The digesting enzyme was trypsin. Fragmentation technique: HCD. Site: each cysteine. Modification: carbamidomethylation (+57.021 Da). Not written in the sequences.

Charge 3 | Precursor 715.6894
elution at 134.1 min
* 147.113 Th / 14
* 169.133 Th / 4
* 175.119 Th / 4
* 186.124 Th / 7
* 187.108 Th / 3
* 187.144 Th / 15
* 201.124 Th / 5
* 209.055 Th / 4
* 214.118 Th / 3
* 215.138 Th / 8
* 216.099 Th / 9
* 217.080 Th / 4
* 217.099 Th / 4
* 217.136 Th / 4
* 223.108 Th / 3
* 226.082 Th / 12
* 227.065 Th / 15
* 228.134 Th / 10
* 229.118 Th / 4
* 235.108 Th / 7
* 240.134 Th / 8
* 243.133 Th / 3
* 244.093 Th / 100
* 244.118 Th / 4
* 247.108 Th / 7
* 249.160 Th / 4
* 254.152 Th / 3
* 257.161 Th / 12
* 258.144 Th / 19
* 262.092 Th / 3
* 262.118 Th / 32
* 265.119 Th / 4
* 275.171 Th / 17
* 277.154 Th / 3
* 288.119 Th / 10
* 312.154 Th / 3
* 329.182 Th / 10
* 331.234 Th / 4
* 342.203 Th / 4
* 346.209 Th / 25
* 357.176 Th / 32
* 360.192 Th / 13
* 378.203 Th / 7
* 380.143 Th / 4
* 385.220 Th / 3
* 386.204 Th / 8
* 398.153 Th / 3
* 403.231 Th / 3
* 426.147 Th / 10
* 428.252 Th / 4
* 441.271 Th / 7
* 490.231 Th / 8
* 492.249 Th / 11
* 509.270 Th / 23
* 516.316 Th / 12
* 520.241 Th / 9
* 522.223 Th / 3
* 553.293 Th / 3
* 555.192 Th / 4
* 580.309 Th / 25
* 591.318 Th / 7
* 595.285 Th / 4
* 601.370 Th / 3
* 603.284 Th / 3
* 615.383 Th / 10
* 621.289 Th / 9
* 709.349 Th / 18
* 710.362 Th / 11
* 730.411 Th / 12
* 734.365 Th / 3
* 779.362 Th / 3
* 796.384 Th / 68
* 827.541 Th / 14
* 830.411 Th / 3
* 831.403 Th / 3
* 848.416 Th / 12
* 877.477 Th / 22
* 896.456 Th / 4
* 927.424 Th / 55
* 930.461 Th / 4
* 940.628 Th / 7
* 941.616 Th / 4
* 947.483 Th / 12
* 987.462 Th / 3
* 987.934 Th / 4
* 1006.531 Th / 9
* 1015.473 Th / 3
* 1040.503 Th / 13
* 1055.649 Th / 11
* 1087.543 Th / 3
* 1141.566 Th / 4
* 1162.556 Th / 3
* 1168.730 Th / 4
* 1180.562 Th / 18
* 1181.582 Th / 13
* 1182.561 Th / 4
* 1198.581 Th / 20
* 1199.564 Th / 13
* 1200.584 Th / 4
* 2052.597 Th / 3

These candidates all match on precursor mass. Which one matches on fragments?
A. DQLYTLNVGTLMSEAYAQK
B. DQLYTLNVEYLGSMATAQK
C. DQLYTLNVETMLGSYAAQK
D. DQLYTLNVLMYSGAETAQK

It is A, DQLYTLNVGTLMSEAYAQK. How many b and y ions match? 18 for A, 11 for B, 12 for C and 11 for D.

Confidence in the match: 99%
Peak annotations: [(147.113, "y1 +K"), (275.171, "y2 +Q"), (346.209, "y3 +A"), (509.270, "y4 +Y"), (580.309, "y5 +A"), (709.349, "y6 +E"), (796.384, "y7 +S"), (927.424, "y8 +M"), (1040.503, "y9 +L"), (1141.566, "y10 +T"), (1198.581, "y11 +G"), (244.093, "b2 +DQ"), (357.176, "b3 +L"), (520.241, "b4 +Y"), (621.289, "b5 +T"), (734.365, "b6 +L"), (848.416, "b7 +N"), (947.483, "b8 +V"), (257.161, "y2-H2O"), (258.144, "y2-NH3"), (492.249, "y4-NH3"), (779.362, "y7-NH3"), (1180.562, "y11-H2O"), (226.082, "b2-H2O"), (227.065, "b2-NH3"), (603.284, "b5-H2O"), (830.411, "b7-H2O"), (930.461, "b8-NH3"), (1087.543, "b10-H2O"), (216.099, "a2"), (329.182, "a3"), (186.124, "int NV-CO"), (187.144, "int TL-CO"), (214.118, "int NV"), (215.138, "int TL"), (217.080, "int SE"), (228.134, "int LN"), (235.108, "int AY"), (247.108, "int YT-H2O"), (249.160, "int LY-CO"), (265.119, "int YT"), (277.154, "int LY"), (288.119, "int SEA"), (360.192, "int LYT-H2O"), (378.203, "int LYT"), (428.252, "int TLNV")]
Likely co-fragmented peptide: FNIDLLVVLQQK [z=2] - b2 262.118, y3 403.231, b4 490.231, y4 516.316, y5 615.383, y9 1055.649, y10 1168.730